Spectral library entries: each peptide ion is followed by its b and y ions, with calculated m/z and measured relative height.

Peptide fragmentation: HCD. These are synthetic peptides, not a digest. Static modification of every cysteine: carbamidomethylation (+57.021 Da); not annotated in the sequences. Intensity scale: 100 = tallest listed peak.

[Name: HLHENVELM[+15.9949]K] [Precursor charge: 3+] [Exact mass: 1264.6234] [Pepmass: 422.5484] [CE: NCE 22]
147.113 <14> (y1)
194.608 <10> (b3++)
251.150 <9> (b2)
259.130 <28> (b4++)
268.641 <1> (y4++)
294.148 <11> (y2)
316.151 <100> (b5++)
318.175 <7> (y5++)
365.685 <43> (b6++)
375.197 <3> (y6++)
388.209 <21> (b3)
407.232 <28> (y3)
430.206 <43> (b7++)
439.718 <6> (y7++)
486.749 <27> (b8++)
508.247 <3> (y8++)
517.252 <7> (b4)
536.275 <52> (y4)
560.266 <10> (b9++)
564.790 <11> (y9++)
631.295 <16> (b5)
635.343 <21> (y5)
730.363 <3> (b6)
749.386 <11> (y6)
859.406 <5> (b7)
878.429 <2> (y7)
972.490 <3> (b8)
//

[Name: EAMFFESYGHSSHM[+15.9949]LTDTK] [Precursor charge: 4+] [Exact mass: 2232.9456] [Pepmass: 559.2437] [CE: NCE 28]
147.113 <12> (y1)
201.087 <18> (b2)
248.160 <100> (y2)
332.127 <2> (b3)
363.187 <2> (y3)
464.235 <6> (y4)
493.889 <11> (y13+++)
518.242 <3> (y9++)
536.903 <17> (y14+++)
577.319 <9> (y5)
585.926 <58> (y15+++)
586.772 <8> (y10++)
615.283 <27> (y11++)
634.949 <27> (y16+++)
678.629 <6> (y17+++)
696.814 <17> (y12++)
724.355 <12> (y6)
740.330 <87> (y13++)
755.307 <25> (b6)
755.806 <11> (b13++)
804.852 <58> (y14++)
878.386 <30> (y15++)
951.920 <6> (y16++)
1035.478 <8> (y9)
//

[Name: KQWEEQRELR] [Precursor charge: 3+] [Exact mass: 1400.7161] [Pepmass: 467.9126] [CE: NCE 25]
175.119 <2> (y1)
222.124 <2> (b3++)
257.161 <2> (b2)
288.203 <11> (y2)
351.206 <34> (y5++)
415.728 <9> (y6++)
417.246 <1> (y3)
443.240 <1> (b3)
480.249 <8> (y7++)
557.767 <10> (b8++)
572.283 <2> (b4)
573.289 <75> (y8++)
614.309 <2> (b9++)
637.318 <100> (y9++)
701.325 <8> (b5)
//

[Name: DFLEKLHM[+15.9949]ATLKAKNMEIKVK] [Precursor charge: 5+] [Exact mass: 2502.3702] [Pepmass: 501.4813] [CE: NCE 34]
147.113 <100> (y1)
246.181 <29> (y2)
263.103 <49> (b2)
374.276 <25> (y3)
487.360 <27> (y4)
495.294 <20> (y8++)
530.813 <14> (y9++)
586.664 <23> (y15+++)
594.860 <18> (y10++)
616.403 <11> (y5)
624.358 <16> (y16+++)
667.057 <18> (y17+++)
701.926 <11> (y12++)
710.071 <13> (y18+++)
737.445 <10> (y13++)
747.443 <19> (y6)
861.486 <18> (y7)
//

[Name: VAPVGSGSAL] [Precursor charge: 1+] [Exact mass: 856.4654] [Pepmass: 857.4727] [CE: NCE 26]
171.113 <1> (b2)
203.139 <1> (y2)
268.166 <4> (b3)
290.171 <1> (y3)
347.193 <1> (y4)
367.234 <3> (b4)
424.255 <4> (b5)
434.225 <2> (y5)
491.246 <13> (y6)
511.287 <5> (b6)
568.309 <4> (b7)
590.314 <1> (y7)
655.341 <8> (b8)
687.367 <100> (y8)
726.378 <13> (b9)
758.404 <5> (y9)
//

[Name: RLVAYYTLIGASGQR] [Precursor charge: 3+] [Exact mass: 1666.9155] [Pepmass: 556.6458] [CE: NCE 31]
175.119 <8> (y1)
302.184 <1> (b5++)
303.178 <1> (y2)
344.690 <3> (y7++)
360.199 <8> (y3)
369.261 <1> (b3)
383.716 <1> (b6++)
434.240 <9> (b7++)
440.298 <4> (b4)
447.231 <11> (y4)
490.782 <2> (b8++)
518.268 <15> (y5)
575.290 <100> (y6)
575.835 <1> (b10++)
603.361 <14> (b5)
688.374 <31> (y7)
766.425 <11> (b6)
801.458 <6> (y8)
867.472 <22> (b7)
902.505 <2> (y9)
980.556 <25> (b8)
//

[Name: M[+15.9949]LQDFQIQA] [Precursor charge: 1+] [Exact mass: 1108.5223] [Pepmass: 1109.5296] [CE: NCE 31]
261.127 <40> (b2)
389.185 <95> (b3)
504.212 <96> (b4)
651.281 <100> (b5)
779.339 <67> (b6)
892.423 <41> (b7)
//

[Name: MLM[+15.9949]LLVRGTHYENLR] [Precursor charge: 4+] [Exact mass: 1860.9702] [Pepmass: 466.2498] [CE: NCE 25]
175.119 <2> (y1)
245.132 <6> (b2)
288.203 <1> (y2)
347.680 <4> (y5++)
390.216 <2> (b10+++)
392.167 <1> (b3)
402.246 <4> (y3)
415.555 <2> (y10+++)
416.209 <2> (y6++)
444.570 <1> (b11+++)
453.249 <4> (y11+++)
490.944 <15> (y12+++)
505.251 <1> (b4)
516.291 <1> (b9++)
531.289 <6> (y4)
539.956 <89> (y13+++)
573.294 <1> (y9++)
577.651 <100> (y14+++)
584.820 <2> (b10++)
622.828 <4> (y10++)
679.370 <12> (y11++)
694.352 <6> (y5)
735.912 <17> (y12++)
809.430 <2> (y13++)
//